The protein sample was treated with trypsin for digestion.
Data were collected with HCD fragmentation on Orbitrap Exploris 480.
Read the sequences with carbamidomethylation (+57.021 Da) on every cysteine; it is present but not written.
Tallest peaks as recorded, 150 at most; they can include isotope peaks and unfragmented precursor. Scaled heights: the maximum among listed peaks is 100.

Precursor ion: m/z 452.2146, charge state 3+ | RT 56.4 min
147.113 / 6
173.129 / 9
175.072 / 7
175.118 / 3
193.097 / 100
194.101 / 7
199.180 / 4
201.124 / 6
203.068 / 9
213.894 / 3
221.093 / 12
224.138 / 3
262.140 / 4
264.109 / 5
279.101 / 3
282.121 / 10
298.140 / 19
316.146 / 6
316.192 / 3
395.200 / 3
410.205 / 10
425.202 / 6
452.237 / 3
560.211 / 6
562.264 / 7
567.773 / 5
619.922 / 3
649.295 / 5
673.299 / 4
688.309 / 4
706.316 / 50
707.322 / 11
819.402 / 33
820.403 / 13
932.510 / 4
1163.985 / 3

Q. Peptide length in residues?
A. 12 residues.

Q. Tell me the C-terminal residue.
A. Lysine (K)

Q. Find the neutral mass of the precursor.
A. A neutral mass of 1353.622 Da follows from (m/z − 1.00728) × 3.

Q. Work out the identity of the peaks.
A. 147.113 (y1), 262.140 (y2), 425.202 (y3), 562.264 (y4), 649.295 (y5), 706.316 (y6), 819.402 (y7), 410.205 (y7(2+)), 567.773 (y10(2+)), 221.093 (b2), 316.146 (y5-H2O(2+)), 688.309 (y6-H2O), 193.097 (a2), 173.129 (int(SL-CO)), 175.072 (int(DS-CO)), 201.124 (int(SL)), 203.068 (int(DS)), 264.109 (int(GSH-H2O)), 279.101 (int(YD)), 282.121 (int(GSH)), 194.101 (a2+i), 707.322 (y6+i), 820.403 (y7+i)

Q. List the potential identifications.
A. GYDSLIGSHYDK [99%]

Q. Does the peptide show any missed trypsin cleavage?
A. No, none.

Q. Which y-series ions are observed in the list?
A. y1, y2, y3, y4, y5, y6, y7 and y10.

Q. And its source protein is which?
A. Counting factor associated protein D (BV898_07257, A0A1W0WTU4, Hypsibius exemplaris), residues 169 to 180.